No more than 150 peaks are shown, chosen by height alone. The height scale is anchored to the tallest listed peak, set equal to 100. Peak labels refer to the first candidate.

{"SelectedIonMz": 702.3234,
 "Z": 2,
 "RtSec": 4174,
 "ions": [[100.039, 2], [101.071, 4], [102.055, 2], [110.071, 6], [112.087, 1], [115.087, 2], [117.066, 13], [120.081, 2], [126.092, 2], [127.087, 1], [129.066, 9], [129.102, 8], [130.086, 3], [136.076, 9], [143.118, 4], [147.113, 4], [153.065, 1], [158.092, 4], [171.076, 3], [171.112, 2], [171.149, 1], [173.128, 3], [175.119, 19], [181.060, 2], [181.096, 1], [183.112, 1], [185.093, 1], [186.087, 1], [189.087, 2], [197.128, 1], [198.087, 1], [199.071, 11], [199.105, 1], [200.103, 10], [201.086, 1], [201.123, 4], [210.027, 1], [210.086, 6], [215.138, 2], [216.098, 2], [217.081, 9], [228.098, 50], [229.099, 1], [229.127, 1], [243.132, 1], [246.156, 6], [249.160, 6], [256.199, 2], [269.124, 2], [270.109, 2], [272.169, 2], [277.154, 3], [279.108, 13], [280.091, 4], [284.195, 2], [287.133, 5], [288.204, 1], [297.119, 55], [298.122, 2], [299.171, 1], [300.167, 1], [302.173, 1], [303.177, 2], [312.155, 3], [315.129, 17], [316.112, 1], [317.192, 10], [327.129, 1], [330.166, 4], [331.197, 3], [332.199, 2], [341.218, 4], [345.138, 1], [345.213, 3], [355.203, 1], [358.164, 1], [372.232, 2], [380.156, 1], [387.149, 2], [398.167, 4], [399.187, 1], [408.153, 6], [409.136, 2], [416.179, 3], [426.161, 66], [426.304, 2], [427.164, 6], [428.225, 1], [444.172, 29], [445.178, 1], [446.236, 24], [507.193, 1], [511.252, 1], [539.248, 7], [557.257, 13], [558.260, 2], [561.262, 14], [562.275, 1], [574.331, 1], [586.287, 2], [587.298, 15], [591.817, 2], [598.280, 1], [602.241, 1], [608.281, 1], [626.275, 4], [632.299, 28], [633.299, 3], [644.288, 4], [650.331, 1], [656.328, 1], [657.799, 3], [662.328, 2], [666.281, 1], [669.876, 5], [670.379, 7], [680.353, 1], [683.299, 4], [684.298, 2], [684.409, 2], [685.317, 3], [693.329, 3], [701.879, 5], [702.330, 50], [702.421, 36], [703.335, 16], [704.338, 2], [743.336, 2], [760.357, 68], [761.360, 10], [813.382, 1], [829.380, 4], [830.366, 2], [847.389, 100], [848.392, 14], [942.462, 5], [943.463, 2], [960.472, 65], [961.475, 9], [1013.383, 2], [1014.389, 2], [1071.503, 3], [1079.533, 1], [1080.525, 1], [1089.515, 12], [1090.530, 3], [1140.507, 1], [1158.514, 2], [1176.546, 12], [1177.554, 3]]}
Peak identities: 175.119 [y1+] | 246.156 [y2+] | 317.192 [y3+] | 446.236 [y4+] | 561.262 [y5+] | 632.299 [y6+] | 760.357 [y8+] | 847.389 [y9+] | 960.472 [y10+] | 1089.515 [y11+] | 1176.546 [y12+] | 100.039 [b1+] | 228.098 [b2+] | 315.129 [b3+] | 444.172 [b4+] | 557.257 [b5+] | 644.288 [b6+] | 158.092 [y1-NH3+] | 229.127 [y2-NH3+] | 300.167 [y3-NH3+] | 428.225 [y4-H2O+] | 743.336 [y8-NH3+] | 829.380 [y9-H2O+] | 830.366 [y9-NH3+] | 942.462 [y10-H2O+] | 1071.503 [y11-H2O+] | 210.086 [b2-H2O+] | 297.119 [b3-H2O+] | 426.161 [b4-H2O+] | 539.248 [b5-H2O+] | 626.275 [b6-H2O+] | 683.299 [b7-H2O+] | 200.103 [a2+] | 287.133 [a3+] | 416.179 [a4+] | 129.066 [GA internal] | 173.128 [LS-CO internal] | 183.112 [LS-H2O internal] | 189.087 [SE-CO internal] | 198.087 [QS-H2O internal] | 199.071 [SE-H2O internal] | 201.086 [EA internal] | 201.123 [LS internal] | 215.138 [EL-CO internal] | 216.098 [QS internal] | 217.081 [SE internal] | 243.132 [EL internal] | 312.155 [SEL-H2O internal] | 316.112 [ADE internal] | 327.129 [QSE-H2O internal] | 330.166 [SEL internal] | 345.138 [QSE internal] | 387.149 [AADE internal] | 101.071 [imm Q] | 102.055 [imm E] | 112.087 [imm R-NH3] | 229.099 [b2+ M+1] | 298.122 [b3-H2O+ M+1] | 427.164 [b4-H2O+ M+1] | 445.178 [b4+ M+1] | 558.260 [b5+ M+1] | 633.299 [y6+ M+1] | 684.298 [b7-H2O+ M+1] | 761.360 [y8+ M+1] | 848.392 [y9+ M+1] | 943.463 [y10-H2O+ M+1] | 961.475 [y10+ M+1] | 1177.554 [y12+ M+1]
Match: [Formyl]-AQSELSGAADEAAR
Assignment confidence: high, 90%
Theoretical neutral mass: 1402.6325 Da
Error: -0.1 ppm
Intensity explained: 70%
Bonds covered: 12 of 13
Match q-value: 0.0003
Protein match: ATP synthase F(1) complex subunit delta, mitochondrial (Atp5f1d, Q9D3D9)
Organism: Mus musculus
Observed mass: 1402.632 Da
Residues the ladder does not order: G7-A8

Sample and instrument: Sampled organism(s): Mus musculus. Recorded for this sample: genotype: wild type; material: heart; extract: integral membrane fraction (carbonate-extracted); time: adult. The peptides come from proteins digested with trypsin.